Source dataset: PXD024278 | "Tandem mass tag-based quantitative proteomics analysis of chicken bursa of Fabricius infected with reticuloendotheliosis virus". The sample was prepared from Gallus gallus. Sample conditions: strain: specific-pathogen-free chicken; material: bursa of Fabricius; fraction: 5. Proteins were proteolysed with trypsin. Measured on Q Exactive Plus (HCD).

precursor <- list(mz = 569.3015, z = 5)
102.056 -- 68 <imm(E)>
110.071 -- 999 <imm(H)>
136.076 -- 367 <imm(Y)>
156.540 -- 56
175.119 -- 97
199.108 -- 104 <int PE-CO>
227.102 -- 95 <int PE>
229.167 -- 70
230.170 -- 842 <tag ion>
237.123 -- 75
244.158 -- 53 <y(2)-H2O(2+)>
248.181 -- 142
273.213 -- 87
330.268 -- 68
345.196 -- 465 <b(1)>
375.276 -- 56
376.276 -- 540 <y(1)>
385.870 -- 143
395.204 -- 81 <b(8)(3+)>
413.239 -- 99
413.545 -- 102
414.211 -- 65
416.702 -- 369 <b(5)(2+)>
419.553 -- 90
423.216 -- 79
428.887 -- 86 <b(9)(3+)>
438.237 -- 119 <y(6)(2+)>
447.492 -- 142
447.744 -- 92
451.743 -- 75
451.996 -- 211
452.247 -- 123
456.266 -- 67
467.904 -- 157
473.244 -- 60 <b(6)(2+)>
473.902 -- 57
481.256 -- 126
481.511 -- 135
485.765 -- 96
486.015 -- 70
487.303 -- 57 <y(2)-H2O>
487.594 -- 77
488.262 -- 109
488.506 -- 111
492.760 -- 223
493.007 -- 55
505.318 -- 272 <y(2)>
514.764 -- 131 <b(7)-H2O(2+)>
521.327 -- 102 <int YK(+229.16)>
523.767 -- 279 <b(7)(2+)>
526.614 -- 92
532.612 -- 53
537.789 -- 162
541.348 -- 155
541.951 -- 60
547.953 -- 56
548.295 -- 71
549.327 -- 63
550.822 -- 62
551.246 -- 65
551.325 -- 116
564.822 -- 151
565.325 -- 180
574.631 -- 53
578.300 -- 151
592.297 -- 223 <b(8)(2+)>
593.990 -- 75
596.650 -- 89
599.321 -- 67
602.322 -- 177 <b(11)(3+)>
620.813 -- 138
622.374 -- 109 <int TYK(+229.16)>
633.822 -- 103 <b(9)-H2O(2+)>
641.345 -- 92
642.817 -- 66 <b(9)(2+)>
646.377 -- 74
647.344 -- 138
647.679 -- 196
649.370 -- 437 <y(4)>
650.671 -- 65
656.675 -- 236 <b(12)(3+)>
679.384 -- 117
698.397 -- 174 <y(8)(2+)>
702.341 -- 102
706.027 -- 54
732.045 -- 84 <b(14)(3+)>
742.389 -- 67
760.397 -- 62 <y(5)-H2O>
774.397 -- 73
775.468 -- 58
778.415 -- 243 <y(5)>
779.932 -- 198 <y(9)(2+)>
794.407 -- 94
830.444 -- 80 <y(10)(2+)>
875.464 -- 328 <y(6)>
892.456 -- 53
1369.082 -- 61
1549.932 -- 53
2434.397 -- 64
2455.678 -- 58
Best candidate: (+229.16)-DSREDITHTYK(+229.16)YPEGSEK(+229.16) (0.99)
Modifications: a TMT 6/10/11-plex tag on the N-terminus, a TMT 6/10/11-plex tag on K11 and a TMT 6/10/11-plex tag on K18
Monoisotopic mass: 2841.4753 Da
Mass error: -1.5 ppm
Share of listed intensity explained: 54%
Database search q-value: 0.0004
Residues whose order the peaks leave open: S2-D5, G15-S16